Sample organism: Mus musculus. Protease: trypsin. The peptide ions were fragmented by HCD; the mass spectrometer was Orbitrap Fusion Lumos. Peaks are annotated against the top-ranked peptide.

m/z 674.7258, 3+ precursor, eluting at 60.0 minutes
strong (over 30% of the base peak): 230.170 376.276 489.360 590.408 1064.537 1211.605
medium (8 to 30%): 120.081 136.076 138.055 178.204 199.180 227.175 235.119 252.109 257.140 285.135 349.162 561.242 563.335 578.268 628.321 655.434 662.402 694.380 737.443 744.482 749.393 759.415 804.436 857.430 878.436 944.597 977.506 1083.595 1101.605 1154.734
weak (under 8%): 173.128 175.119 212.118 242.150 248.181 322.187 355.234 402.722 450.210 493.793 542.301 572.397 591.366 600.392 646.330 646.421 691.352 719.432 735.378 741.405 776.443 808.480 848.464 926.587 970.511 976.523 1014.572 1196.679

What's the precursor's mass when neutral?
The expression (m/z − 1.00728) × 3 evaluates to 2021.156 Da.

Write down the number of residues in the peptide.
Residue count: 16.

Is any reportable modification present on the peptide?
Yes, it bears oxidation on M13 and a TMT 6/10/11-plex tag on K16.

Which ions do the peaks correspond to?
199.18 [a2+] | 227.18 [b2+] | 230.17 [whole tag] | 235.12 [internal PH] | 242.15 [internal LQ] | 252.11 [internal HN] | 349.16 [internal PHN] | 355.23 [b3+] | 376.28 [y1+] | 402.72 [b7++] | 450.21 [internal TPHN] | 489.36 [y2+] | 542.30 [b10-H2O++] | 572.40 [y3-H2O+] | 590.41 [y3+] | 646.33 [internal PHNPIS] | 719.43 [y4-H2O+] | 737.44 [y4+] | 744.48 [y5-CH4SO+] | 776.44 [a7+] | 804.44 [b7+] | 808.48 [y5+] | 944.60 [y7-CH4SO+] | 1014.57 [b9+] | 1083.60 [b10-H2O+] | 1101.61 [b10+] | 1154.73 [y9-CH4SO+] | 1196.68 [b11-H2O+]

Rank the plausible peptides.
LLQTPHNPISLAM[Oxidation]TLK[TMT6plex] (secure)

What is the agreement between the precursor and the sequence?
The calculated m/z comes out at 674.7255, for an error of +0.5 ppm.